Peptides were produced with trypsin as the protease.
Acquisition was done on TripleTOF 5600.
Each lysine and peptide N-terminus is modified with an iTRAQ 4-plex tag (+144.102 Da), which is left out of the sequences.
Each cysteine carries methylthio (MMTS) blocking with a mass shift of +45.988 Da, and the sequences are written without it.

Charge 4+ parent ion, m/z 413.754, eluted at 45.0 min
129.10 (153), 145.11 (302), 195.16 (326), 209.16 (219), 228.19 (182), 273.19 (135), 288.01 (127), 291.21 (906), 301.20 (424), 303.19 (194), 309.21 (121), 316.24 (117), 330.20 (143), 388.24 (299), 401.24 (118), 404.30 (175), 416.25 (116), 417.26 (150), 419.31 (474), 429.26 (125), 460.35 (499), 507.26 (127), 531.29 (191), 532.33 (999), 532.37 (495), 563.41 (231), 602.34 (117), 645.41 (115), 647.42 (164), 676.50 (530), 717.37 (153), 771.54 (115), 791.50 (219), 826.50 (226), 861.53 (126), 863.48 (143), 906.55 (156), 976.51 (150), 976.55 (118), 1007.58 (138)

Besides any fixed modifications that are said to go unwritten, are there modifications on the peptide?
Negative.

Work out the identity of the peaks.
  291.21 y1 +K
  563.41 y2 +K
  676.50 y3 +L
  906.55 y5 +DD
  1007.58 y6 +T
  209.16 b1^2 +K
  532.33 b2 +D
  645.41 b3 +L
  976.51 b6 +TDD
  826.50 precursor^2

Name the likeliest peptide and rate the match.
KDLTDDLKK, probability 99%

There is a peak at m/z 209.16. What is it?
m/z 209.16, ion b1^2, the first residue (K), charge 2+.

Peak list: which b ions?
b1, b2, b3 and b6.

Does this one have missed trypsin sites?
No cut occurred after K1 and K8, so the count is 2.

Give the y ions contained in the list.
y1, y2, y3, y5 and y6.